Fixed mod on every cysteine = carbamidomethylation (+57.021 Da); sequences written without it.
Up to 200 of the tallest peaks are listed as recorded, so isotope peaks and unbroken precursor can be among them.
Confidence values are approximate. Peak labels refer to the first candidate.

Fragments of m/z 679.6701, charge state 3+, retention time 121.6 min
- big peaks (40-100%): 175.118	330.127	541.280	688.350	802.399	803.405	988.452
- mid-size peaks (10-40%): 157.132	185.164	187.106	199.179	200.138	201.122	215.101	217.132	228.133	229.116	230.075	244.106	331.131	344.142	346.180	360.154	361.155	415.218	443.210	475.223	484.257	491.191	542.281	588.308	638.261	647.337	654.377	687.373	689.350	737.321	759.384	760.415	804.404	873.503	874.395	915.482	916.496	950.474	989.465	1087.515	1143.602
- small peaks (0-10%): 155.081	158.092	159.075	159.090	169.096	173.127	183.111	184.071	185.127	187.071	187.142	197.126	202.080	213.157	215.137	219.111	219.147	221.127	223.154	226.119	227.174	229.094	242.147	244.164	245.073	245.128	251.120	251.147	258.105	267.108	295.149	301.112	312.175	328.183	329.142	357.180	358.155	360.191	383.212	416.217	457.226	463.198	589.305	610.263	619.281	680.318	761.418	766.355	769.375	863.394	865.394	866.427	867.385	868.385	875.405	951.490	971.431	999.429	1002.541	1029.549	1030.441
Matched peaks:
* 541.280 = y5
* 688.350 = y6
* 988.452 = y9
* 175.118 = y1
* 759.384 = y7
* 950.474 = b9
* 1087.515 = y10
* 689.350 = y6 M+1
* 542.281 = y5 M+1
* 201.122 = b2
* 484.257 = y4
* 383.212 = y3
* 971.431 = y9-NH3
* 158.092 = y1-NH3
* 301.112 = NDA internal
* 312.175 = y2
* 329.142 = VND internal
* 183.111 = b2-H2O
* 295.149 = y2-NH3
* 173.127 = a2
Likeliest peptide: SLTSLGDIYVNDAFGTAHR
Reliability: secure, 99%
Modified residues: none; Calculated monoisotopic mass: 2035.9963 Da; Intensity explained: 26%; Backbone bonds with an ion: 10 of 18; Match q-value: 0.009

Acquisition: Cleavage enzyme: trypsin. Source instrument: Q Exactive.